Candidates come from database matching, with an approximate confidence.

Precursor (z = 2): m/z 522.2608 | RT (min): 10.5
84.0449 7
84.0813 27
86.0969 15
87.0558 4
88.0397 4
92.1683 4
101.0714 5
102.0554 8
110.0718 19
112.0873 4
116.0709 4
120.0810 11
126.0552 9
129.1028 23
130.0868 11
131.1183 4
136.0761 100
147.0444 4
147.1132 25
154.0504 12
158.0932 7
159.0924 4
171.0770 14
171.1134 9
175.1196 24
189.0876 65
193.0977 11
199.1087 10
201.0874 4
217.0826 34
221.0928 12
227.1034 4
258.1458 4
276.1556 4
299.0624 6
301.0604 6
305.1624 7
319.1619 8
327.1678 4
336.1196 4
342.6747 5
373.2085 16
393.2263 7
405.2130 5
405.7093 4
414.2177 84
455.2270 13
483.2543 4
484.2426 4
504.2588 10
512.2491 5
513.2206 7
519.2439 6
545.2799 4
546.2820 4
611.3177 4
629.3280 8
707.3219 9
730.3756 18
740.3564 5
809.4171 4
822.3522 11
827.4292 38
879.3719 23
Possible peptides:
1. SEPTQQPEK (99%)
Precursor error: +13.3 ppm
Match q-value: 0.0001
Protein: Atlastin-1 (Atl1, Q8BH66)
Position in protein: 547-555
Protein's organism: Mus musculus
Neutral mass: 1042.507 Da
Marked peaks:
84.0449 7 imm(E-H2O)
84.0813 27 imm(K-NH3)
86.0969 15 n/a
87.0558 4 n/a
88.0397 4 n/a
92.1683 4 n/a
101.0714 5 imm(Q)
102.0554 8 imm(E)
110.0718 19 n/a
112.0873 4 n/a
116.0709 4 n/a
120.0810 11 n/a
126.0552 9 n/a
129.1028 23 y1-H2O
130.0868 11 y1-NH3
131.1183 4 n/a
136.0761 100 n/a
147.0444 4 n/a
147.1132 25 y1
154.0504 12 n/a
158.0932 7 n/a
159.0924 4 n/a
171.0770 14 n/a
171.1134 9 int(PT-CO)
175.1196 24 n/a
189.0876 65 a2
193.0977 11 n/a
199.1087 10 int(PT)
201.0874 4 n/a
217.0826 34 b2
221.0928 12 n/a
227.1034 4 int(EP)
258.1458 4 y2-H2O
276.1556 4 y2
299.0624 6 n/a
301.0604 6 n/a
305.1624 7 n/a
319.1619 8 n/a
327.1678 4 int(PTQ)
336.1196 4 n/a
342.6747 5 n/a
373.2085 16 y3
393.2263 7 n/a
405.2130 5 y7-H2O++
405.7093 4 n/a
414.2177 84 y7++
455.2270 13 int(PTQQ)
483.2543 4 y4-H2O
484.2426 4 y4-NH3
504.2588 10 n/a
512.2491 5 n/a
513.2206 7 n/a
519.2439 6 n/a
545.2799 4 n/a
546.2820 4 n/a
611.3177 4 y5-H2O
629.3280 8 y5
707.3219 9 n/a
730.3756 18 y6
740.3564 5 n/a
809.4171 4 y7-H2O
822.3522 11 n/a
827.4292 38 y7
879.3719 23 n/a

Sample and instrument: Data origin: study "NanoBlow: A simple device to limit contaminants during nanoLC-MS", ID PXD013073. Sample origin: Mus musculus. Protease for the digest: trypsin. Fragmentation by HCD; spectra measured on Q Exactive.